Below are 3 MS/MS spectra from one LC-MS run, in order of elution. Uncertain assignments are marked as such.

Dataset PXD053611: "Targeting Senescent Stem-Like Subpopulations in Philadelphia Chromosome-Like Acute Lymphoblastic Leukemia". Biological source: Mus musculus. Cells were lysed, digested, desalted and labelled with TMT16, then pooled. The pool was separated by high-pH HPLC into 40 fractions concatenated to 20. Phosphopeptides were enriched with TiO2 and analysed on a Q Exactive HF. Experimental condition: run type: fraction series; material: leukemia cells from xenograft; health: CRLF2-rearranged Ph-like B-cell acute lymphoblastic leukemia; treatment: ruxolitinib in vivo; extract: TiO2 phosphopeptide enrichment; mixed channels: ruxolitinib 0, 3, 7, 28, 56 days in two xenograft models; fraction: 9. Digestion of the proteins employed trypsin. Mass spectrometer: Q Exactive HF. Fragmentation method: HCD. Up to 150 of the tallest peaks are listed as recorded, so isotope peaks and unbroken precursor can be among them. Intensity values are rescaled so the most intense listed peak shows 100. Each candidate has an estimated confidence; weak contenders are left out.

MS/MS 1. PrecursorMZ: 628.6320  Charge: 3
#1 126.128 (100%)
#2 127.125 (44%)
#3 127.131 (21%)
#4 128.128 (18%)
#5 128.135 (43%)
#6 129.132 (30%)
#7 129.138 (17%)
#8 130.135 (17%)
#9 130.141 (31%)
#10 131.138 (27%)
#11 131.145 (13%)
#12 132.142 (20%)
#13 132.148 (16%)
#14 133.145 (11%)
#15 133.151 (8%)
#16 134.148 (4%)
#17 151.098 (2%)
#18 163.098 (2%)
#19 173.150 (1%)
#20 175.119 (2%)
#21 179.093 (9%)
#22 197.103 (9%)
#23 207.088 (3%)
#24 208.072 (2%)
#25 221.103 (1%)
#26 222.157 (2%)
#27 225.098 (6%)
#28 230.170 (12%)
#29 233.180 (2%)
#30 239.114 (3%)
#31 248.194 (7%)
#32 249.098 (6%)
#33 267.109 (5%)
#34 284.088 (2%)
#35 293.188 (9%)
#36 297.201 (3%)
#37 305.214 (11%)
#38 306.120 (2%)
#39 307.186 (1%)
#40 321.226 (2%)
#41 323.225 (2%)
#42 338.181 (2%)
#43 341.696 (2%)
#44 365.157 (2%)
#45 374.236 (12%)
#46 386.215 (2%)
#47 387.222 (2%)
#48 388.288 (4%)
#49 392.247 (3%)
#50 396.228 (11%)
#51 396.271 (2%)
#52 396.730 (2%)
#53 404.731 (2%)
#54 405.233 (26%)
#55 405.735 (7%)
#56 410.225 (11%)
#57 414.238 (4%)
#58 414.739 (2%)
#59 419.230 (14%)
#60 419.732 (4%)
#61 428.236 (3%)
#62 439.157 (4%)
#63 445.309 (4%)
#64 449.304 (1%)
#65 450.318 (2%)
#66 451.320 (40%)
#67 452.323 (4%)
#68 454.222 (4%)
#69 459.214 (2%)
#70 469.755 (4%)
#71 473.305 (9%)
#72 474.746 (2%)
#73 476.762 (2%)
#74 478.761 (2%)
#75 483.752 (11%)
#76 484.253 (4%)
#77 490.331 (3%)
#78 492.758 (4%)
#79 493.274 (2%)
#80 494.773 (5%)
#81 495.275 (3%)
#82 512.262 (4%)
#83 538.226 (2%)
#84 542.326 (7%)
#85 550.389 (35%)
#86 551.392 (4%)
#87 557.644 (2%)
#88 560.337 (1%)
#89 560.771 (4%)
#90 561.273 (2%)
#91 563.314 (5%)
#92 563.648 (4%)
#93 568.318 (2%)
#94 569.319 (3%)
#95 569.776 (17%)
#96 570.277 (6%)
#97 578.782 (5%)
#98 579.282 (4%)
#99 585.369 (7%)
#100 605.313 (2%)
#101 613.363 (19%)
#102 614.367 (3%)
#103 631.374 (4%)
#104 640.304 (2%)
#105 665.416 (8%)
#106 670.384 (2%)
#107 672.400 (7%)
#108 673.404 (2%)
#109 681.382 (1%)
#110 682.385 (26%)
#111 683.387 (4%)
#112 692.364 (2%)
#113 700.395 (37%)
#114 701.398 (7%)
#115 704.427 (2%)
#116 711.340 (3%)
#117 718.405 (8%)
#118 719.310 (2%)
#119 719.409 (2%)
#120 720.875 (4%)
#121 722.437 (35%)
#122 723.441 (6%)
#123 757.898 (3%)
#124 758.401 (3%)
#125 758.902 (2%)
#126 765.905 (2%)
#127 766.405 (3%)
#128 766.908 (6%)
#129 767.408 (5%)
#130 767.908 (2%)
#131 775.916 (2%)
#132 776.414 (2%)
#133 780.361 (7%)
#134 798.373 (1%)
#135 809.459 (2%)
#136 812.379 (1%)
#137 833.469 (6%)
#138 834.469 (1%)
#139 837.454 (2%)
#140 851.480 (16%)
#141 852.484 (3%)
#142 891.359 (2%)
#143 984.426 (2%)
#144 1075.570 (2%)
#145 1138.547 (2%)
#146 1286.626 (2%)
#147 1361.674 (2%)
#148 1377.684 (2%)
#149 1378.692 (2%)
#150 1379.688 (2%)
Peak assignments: 451.320 is y1, 550.389 is y2, 665.416 is y3, 722.437 is y4, 851.480 is y5, 494.773 is y6 2+, 704.427 is y4-H2O, 833.469 is y5-H2O, 473.305 is b2-H3PO4, 560.337 is b3-H3PO4, 640.304 is b3-H2O, 631.374 is b4-H3PO4, 711.340 is b4-H2O, 798.373 is b5-H3PO4, 439.157 is HEGD internal, 305.214 is whole tag, 126.128 is reporter ion, 127.125 is reporter ion, 127.131 is reporter ion, 128.128 is reporter ion, 128.135 is reporter ion, 129.132 is reporter ion, 129.138 is reporter ion, 130.135 is reporter ion, 130.141 is reporter ion, 131.138 is reporter ion, 131.145 is reporter ion, 132.142 is reporter ion, 132.148 is reporter ion, 133.145 is reporter ion, 133.151 is reporter ion, 134.148 is reporter ion, 452.323 is y1 13C, 495.275 is y6 2+ 13C, 551.392 is y2 13C, 723.441 is y4 13C, 834.469 is y5-H2O 13C, 852.484 is y5 13C
Candidate: [TMTpro]-S[Phospho]VSAS[Phospho]HEGDVK[TMTpro] 0.45; alternatively [TMTpro]-S[Phospho]VS[Phospho]ASHEGDVK[TMTpro] 0.30; alternatively [TMTpro]-SVS[Phospho]AS[Phospho]HEGDVK[TMTpro] 0.20
Localization is not certain.
Source protein: Delta(14)-sterol reductase LBR (Lbr, Q3U9G9); Species: Mus musculus; Measured neutral mass: 1882.874 Da

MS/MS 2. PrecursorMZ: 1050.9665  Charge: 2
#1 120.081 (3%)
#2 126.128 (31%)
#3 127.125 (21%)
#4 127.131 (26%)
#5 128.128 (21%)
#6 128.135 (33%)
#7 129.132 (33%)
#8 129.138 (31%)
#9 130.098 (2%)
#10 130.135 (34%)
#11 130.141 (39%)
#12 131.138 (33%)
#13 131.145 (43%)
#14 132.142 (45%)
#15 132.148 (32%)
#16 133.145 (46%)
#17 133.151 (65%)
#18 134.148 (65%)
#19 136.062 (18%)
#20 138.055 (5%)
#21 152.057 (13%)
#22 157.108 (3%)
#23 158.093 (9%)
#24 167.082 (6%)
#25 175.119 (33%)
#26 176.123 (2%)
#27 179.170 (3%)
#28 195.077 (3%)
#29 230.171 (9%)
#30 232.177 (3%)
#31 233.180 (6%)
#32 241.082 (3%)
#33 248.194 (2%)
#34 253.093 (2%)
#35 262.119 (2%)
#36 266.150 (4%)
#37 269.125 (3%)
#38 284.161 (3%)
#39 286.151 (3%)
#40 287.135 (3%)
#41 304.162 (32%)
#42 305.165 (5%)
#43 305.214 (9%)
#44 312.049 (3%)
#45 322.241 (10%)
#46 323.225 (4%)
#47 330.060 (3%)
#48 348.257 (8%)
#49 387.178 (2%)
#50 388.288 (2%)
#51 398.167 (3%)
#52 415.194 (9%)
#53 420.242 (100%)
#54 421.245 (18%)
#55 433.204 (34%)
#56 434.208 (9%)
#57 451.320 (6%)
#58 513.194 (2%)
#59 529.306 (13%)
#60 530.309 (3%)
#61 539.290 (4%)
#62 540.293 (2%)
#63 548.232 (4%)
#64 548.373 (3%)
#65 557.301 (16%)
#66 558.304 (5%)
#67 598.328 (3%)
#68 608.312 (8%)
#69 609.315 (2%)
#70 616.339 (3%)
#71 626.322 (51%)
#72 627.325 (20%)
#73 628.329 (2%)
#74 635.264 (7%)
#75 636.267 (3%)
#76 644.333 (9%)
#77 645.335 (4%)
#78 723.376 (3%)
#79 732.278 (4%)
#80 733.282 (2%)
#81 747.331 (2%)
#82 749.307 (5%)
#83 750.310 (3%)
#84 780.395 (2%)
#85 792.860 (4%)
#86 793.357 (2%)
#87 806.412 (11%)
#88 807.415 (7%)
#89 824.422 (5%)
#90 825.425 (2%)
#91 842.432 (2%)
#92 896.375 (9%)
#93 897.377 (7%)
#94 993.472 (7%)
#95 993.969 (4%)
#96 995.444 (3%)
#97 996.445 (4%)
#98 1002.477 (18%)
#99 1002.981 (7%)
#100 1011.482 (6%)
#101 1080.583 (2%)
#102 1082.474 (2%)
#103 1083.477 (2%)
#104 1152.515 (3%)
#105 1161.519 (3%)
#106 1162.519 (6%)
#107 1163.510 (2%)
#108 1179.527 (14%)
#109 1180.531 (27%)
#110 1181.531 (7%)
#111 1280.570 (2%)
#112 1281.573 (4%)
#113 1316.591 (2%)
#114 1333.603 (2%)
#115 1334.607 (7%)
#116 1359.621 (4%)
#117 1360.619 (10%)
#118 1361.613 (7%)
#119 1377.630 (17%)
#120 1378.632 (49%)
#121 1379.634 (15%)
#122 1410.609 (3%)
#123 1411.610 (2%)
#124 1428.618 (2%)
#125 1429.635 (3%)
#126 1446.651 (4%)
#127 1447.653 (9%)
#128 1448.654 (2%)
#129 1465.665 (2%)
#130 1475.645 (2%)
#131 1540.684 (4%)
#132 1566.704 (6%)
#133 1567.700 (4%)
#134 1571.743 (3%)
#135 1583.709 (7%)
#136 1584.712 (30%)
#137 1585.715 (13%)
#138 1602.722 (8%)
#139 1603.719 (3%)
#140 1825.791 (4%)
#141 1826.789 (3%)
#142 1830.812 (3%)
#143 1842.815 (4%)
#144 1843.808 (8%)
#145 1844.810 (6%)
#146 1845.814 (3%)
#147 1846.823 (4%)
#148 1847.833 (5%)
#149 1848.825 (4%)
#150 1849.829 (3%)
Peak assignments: 175.119 is y1, 304.162 is y2, 433.204 is y3, 548.232 is y4, 635.264 is y5, 749.307 is y6, 896.375 is y7, 995.444 is y8, 1082.474 is y9, 1179.527 is y10, 1280.570 is y11, 1377.630 is y12, 420.242 is b1, 557.301 is b2, 157.108 is y1-H2O, 158.093 is y1-NH3, 286.151 is y2-H2O, 287.135 is y2-NH3, 415.194 is y3-H2O, 732.278 is y6-NH3, 1161.519 is y10-H2O, 1359.621 is y12-H2O, 1446.651 is y13-H3PO4, 1583.709 is y14-H3PO4, 539.290 is b2-H2O, 626.322 is b3-H3PO4, 723.376 is b4-H3PO4, 824.422 is b5-H3PO4, 1334.607 is b9-H2O, 529.306 is a2, 262.119 is FN internal, 266.150 is PSV-H2O internal, 284.161 is PSV internal, 120.081 is imm. F, 305.214 is whole tag, 126.128 is reporter ion, 127.125 is reporter ion, 127.131 is reporter ion, 128.128 is reporter ion, 128.135 is reporter ion, 129.132 is reporter ion, 129.138 is reporter ion, 130.135 is reporter ion, 130.141 is reporter ion, 131.138 is reporter ion, 131.145 is reporter ion, 132.142 is reporter ion, 132.148 is reporter ion, 133.145 is reporter ion, 133.151 is reporter ion, 134.148 is reporter ion, 176.123 is y1 13C, 305.165 is y2 13C, 421.245 is b1 13C, 434.208 is y3 13C, 530.309 is a2 13C, 540.293 is b2-H2O 13C, 558.304 is b2 13C, 627.325 is b3-H3PO4 13C, 628.329 is b3-H3PO4 13C2, 636.267 is y5 13C, 733.282 is y6-NH3 13C, 750.310 is y6 13C, 825.425 is b5-H3PO4 13C, 897.377 is y7 13C, 1083.477 is y9 13C
Candidate: [TMTpro]-DHS[Phospho]PTPSVFNSDEER 0.98
Mass error: +3.0 ppm; Bond coverage: 14 of 14; Source protein: Pre-mRNA 3'-end-processing factor FIP1 (Fip1l1, Q9D824); Species: Mus musculus; Measured neutral mass: 2099.918 Da; Residues the ladder does not order: none

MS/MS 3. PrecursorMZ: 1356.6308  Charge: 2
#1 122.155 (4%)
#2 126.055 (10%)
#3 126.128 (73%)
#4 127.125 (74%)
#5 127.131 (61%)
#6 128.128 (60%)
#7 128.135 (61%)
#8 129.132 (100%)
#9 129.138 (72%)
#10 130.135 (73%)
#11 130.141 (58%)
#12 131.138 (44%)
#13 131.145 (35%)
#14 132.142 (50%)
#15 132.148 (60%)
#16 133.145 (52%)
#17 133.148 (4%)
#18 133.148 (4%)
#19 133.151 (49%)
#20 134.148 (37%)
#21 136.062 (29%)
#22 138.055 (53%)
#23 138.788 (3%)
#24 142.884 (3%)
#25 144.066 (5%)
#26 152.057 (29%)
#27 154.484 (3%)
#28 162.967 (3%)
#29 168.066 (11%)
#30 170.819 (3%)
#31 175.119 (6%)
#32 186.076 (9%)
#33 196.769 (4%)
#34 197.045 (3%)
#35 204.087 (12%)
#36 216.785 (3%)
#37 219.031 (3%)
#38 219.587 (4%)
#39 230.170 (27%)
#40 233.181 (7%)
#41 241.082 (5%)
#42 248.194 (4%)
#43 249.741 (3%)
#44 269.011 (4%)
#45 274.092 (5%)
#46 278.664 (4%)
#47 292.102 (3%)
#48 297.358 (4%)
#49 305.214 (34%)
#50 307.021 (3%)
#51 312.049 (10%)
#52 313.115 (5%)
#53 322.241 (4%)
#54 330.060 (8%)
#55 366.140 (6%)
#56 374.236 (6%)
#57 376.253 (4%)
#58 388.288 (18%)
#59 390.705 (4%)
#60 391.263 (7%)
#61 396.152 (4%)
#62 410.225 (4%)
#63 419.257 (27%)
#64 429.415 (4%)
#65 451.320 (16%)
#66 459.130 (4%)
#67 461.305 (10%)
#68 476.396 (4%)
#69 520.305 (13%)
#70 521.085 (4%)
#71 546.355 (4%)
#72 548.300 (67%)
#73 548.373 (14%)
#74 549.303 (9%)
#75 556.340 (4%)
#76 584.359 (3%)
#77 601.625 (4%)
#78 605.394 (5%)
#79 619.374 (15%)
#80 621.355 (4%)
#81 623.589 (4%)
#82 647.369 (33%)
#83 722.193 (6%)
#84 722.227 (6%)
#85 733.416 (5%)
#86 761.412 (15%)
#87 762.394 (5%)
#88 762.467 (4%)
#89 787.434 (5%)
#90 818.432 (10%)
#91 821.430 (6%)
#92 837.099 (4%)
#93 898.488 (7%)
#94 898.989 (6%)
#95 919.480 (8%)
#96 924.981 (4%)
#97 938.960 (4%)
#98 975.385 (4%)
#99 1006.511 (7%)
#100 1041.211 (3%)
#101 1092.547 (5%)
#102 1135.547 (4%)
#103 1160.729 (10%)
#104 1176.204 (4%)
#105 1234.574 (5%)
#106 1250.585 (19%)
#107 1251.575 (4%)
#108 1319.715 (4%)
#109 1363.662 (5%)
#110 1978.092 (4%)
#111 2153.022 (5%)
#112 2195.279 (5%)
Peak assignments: 419.257 is b1, 548.300 is b2, 647.369 is b3, 761.412 is b4, 818.432 is b5, 919.480 is b6, 1006.511 is b7, 1135.547 is b8, 1250.585 is b9, 1363.662 is b10, 898.488 is b11 2+, 1092.547 is b15 2+, 391.263 is a1, 520.305 is a2, 619.374 is a3, 733.416 is a4, 762.467 is IK[TMTpro]SE internal, 305.214 is whole tag, 126.128 is reporter ion, 127.125 is reporter ion, 127.131 is reporter ion, 128.128 is reporter ion, 128.135 is reporter ion, 129.132 is reporter ion, 129.138 is reporter ion, 130.135 is reporter ion, 130.141 is reporter ion, 131.138 is reporter ion, 131.145 is reporter ion, 132.142 is reporter ion, 132.148 is reporter ion, 133.145 is reporter ion, 133.148 is reporter ion, 133.148 is reporter ion, 133.151 is reporter ion, 134.148 is reporter ion, 549.303 is b2 13C, 898.989 is b11 2+ 13C
Candidate: [TMTpro]-NEVNGTSEDIK[TMTpro]SEGDTQS[Phospho]N 0.75; alternatively [TMTpro]-NEVNGTSEDIK[TMTpro]SEGDT[Phospho]QSN 0.20
Localization is not certain.
Source protein: Luc7-like protein 3 (Luc7l3, Q5SUF2); Species: Mus musculus; Measured neutral mass: 2711.247 Da